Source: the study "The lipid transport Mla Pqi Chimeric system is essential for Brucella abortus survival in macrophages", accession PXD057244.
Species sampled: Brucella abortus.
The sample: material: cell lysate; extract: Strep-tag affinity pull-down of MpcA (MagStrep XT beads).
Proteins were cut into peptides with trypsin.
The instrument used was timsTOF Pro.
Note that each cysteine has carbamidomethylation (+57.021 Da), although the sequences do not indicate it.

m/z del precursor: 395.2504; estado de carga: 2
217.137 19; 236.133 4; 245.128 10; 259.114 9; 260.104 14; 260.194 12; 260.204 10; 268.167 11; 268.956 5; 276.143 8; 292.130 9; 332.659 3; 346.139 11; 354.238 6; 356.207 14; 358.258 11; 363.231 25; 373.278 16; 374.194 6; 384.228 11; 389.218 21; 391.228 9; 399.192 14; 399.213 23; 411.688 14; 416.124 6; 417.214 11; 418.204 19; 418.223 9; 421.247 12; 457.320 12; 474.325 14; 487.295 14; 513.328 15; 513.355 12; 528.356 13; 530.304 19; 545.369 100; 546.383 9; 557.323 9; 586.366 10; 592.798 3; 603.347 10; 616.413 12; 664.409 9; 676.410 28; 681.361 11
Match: LMATLLK - almost certain, 99%
Chemical formula: C36H68N8O9S; Error: +4.1 ppm; Protein: Succinylglutamate desuccinylase/Aspartoacylase catalytic domain-containing protein (BruAb1_0312, Q57F72); Protein positions: 130-136; Organism: Brucella abortus; Residues the ladder does not order: L6-K7
Peak assignments: y5 at 545.37, y6 at 676.41, b4-18 at 399.21, a4 at 389.22, a2 at 217.14, b5 at 530.30, y3 at 373.28, y4 at 474.33, y2 at 260.19, b4 at 417.21, b2 at 245.13